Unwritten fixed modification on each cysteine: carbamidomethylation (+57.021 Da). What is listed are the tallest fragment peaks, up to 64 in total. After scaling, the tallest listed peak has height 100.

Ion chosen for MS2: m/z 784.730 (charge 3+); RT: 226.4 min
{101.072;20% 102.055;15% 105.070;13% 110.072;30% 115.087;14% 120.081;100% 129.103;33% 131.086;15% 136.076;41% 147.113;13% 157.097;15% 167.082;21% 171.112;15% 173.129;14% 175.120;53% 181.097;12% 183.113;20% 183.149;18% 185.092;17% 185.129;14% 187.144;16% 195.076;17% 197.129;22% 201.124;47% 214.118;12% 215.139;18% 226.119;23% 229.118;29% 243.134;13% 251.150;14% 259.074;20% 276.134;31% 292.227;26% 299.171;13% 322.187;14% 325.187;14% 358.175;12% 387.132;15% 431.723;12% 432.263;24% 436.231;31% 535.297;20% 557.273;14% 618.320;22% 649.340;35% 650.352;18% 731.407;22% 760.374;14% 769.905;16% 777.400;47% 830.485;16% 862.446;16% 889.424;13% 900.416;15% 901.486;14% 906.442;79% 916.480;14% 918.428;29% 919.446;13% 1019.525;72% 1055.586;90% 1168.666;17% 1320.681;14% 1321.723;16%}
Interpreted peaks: 175.120 [y1 +R], 322.187 [y2 +F], 436.231 [y3 +N], 535.297 [y4 +V], 649.340 [y5 +N], 777.400 [y6 +Q], 906.442 [y7 +E], 1019.525 [y8 +L], 1320.681 [y11 +STL], 229.118 [b2 +EV], 918.428 [b9], 760.374 [y6-NH3], 889.424 [y7-NH3], 358.175 [b3-H2O], 557.273 [b5-H2O], 900.416 [b9-H2O], 102.055 [a1], 201.124 [a2], 185.129 [int(AL)], 187.144 [int(TL-CO)], 197.129 [int(TL-H2O)], 214.118 [int(NV)], 215.139 [int(TL)], 243.134 [int(LE)], 276.134 [int(FQ)], 299.171 [int(NAL)], 101.072 [immonium Q], 120.081 [immonium F]
Proposed peptide: EVFQASANALSTLLEQNVNFR isolated at M+1, 70%; alternatively EVFQASAN[Deamidated]ALSTLLEQNVNFR, 15%
Taxon: Homo sapiens
Neutral mass: 2351.168 Da (M+1 peak)

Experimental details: The origin of the sample is Homo sapiens. The sample: material: peripheral blood mononuclear cells; treatment: inflammatory stimulation; extract: nuclear proteins; method: Q Exactive LC-MS/MS. The proteins underwent trypsin digestion. Fragmentation = HCD.